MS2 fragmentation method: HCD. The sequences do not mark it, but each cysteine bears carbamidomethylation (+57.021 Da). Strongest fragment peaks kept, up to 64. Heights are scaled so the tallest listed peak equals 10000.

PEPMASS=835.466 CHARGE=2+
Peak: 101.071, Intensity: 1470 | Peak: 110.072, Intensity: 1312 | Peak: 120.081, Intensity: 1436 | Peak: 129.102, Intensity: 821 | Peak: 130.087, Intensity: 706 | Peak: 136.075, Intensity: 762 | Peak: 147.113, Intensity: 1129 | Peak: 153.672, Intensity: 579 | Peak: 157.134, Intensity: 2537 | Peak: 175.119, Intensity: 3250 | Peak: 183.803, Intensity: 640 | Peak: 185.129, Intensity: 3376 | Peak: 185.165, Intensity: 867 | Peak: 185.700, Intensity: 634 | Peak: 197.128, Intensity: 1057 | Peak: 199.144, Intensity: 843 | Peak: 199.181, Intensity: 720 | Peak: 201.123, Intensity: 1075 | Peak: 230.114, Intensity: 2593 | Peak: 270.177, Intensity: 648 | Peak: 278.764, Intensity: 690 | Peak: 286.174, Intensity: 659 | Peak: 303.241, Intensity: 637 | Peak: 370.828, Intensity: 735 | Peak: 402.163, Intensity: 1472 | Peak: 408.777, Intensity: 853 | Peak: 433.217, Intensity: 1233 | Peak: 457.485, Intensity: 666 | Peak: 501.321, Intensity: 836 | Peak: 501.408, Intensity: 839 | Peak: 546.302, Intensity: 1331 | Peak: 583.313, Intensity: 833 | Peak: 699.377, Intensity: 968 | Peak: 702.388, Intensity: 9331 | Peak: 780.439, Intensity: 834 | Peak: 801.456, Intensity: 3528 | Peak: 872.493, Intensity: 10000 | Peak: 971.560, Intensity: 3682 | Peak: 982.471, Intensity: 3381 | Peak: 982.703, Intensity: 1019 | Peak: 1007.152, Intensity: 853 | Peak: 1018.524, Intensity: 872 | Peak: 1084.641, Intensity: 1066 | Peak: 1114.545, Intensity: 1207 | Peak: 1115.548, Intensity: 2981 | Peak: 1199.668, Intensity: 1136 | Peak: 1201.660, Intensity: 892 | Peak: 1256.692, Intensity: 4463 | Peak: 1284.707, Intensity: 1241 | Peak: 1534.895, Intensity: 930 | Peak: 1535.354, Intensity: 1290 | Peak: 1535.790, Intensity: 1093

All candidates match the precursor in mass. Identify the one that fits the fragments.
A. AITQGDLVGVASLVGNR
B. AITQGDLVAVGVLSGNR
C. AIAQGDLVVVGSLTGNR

B fits best. Ion types: b and y; matched: 9 for A, 13 for B and 2 for C.

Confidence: 99%
Peak labels: imm(Q) at 101.07, a2 at 157.13, y1 at 175.12, b2 at 185.13, int LS at 201.12, int TQ at 230.11, b3 at 286.17, int TQGD at 402.16, y4 at 433.22, y5 at 546.30, b7 at 699.38, y7 at 702.39, b8-H2O at 780.44, y8 at 801.46, y9 at 872.49, y10 at 971.56, y11 at 1084.64, y12 at 1199.67, y13 at 1256.69